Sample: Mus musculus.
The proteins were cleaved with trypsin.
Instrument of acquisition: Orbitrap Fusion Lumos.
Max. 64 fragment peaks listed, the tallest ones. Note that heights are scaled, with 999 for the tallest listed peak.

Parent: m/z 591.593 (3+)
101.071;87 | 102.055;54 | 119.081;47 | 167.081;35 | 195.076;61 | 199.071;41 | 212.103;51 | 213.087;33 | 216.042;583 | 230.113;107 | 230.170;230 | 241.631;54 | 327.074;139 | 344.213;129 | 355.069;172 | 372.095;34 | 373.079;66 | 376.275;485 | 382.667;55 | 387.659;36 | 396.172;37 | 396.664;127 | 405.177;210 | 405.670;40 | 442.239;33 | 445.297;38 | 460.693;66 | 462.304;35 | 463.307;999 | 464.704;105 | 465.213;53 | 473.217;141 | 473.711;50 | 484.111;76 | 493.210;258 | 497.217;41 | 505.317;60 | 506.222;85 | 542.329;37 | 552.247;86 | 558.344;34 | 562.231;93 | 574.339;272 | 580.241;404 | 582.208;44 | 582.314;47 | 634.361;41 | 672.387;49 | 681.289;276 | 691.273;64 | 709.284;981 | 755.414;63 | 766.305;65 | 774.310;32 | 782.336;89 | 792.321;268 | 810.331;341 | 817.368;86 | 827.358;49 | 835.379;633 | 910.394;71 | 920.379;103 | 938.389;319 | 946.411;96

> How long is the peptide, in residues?
Its length is 10 residues.

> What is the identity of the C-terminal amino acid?
K, lysine.

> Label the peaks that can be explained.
{"376.275": "y1 +K(+229.16)", "463.307": "y2 +S", "835.379": "y4 +Y(+79.97)E", "344.213": "b1 +(+229.16)-N", "493.210": "b2 +C(+45.99)", "580.241": "b3 +S", "709.284": "b4 +E", "810.331": "b5 +T", "938.389": "b6 +Q", "445.297": "y2-H2O", "574.339": "y3-H2O", "817.368": "y4-H2O", "946.411": "y5-NH3", "473.217": "y5-H2O++", "473.711": "y5-NH3++", "562.231": "b3-H2O", "691.273": "b4-H2O", "792.321": "b5-H2O", "920.379": "b6-H2O", "465.213": "a2", "552.247": "a3", "681.289": "a4", "782.336": "a5", "910.394": "a6", "212.103": "TQ-H2O internal", "230.113": "TQ internal", "355.069": "Y(+79.97)E-H2O internal", "372.095": "QY(+79.97) internal", "373.079": "Y(+79.97)E internal", "101.071": "immonium Q", "102.055": "immonium E", "216.042": "immonium Y(ph)", "230.170": "intact tag"}

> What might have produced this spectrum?
(+229.16)-NC(+45.99)SETQY(+79.97)ESK(+229.16) (prob. 0.99)

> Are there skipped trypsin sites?
No missed cleavages.

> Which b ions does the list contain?
b1, b2, b3, b4, b5 and b6.

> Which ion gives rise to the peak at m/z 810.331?
m/z 810.331 is b5: the first 5 residues (NCSET), charge 1+.

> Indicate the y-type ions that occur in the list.
y1, y2 and y4.